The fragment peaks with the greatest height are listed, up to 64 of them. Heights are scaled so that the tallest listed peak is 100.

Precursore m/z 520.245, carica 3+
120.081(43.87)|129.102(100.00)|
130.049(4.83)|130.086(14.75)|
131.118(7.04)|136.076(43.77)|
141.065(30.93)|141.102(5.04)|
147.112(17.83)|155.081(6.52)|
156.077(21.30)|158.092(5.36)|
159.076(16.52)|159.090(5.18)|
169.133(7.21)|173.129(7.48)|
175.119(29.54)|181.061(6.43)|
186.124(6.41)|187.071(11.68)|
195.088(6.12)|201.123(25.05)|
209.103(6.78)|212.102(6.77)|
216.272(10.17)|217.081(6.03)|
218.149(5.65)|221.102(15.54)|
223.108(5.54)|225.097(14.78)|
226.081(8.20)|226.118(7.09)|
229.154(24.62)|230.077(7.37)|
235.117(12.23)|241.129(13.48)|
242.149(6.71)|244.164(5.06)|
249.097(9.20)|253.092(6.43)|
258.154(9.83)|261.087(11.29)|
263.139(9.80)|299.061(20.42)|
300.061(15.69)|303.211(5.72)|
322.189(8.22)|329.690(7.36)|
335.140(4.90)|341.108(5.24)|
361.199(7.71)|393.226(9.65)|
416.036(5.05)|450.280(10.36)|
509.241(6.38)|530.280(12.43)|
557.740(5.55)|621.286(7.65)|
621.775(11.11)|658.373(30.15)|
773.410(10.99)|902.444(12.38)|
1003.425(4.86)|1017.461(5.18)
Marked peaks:
mz,ion
120.081,immonium F
129.102,y1-H2O+
130.086,y1-NH3+
147.112,y1+
159.076,a2+
187.071,b2+
303.211,y2+
329.690,y5++
450.280,y3+
509.241,y8++
557.740,y9-NH3++
621.286,y10-H2O++
621.775,y10-NH3++
658.373,y5+
773.410,y6+
902.444,y7+
1017.461,y8+
Hits:
#1 ADLQNDEDHAFRK 0.99
Modified residues: none; Elemental formula: C65H99N21O24; Calculated monoisotopic mass: 1557.7172 Da; Neutral mass: 1557.713 Da; Peptide ends: one end was not made by the enzyme

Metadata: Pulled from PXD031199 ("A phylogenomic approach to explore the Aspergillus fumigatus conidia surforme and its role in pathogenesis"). Sample details: material: conidial surface peptides (trypsin shaving); medium: potato dextrose agar. The digest was prepared with trypsin. Acquisition was done on Q Exactive HF.